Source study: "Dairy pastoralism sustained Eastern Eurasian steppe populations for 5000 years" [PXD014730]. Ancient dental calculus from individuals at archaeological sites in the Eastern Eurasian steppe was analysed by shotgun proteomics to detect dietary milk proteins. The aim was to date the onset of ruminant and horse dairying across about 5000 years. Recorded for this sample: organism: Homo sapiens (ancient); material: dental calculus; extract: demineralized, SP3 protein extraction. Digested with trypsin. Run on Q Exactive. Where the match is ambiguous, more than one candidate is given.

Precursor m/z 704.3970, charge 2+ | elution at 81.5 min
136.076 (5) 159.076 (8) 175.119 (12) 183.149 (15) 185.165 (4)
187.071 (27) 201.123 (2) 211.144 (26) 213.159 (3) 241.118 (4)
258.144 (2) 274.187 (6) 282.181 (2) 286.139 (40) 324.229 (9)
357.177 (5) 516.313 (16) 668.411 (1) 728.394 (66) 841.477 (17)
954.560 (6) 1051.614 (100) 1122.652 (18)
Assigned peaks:
y1	175.119
y2	274.187
y4	516.313
y6	728.394
y7	841.477
y8	954.560
y9	1051.614
y10	1122.652
b2	187.071
b3	286.139
b4	357.177
a2	159.076
a3	258.144
internal-PL-CO	183.149
internal-PL	211.144
internal-APL	282.181
internal-PLL	324.229
Top hit: DAVAPLLPDLEVR (0.99)
Modified residues: none
Calculated monoisotopic mass: 1406.7769 Da
Matched intensity: 95%
Bond coverage: 9 of 12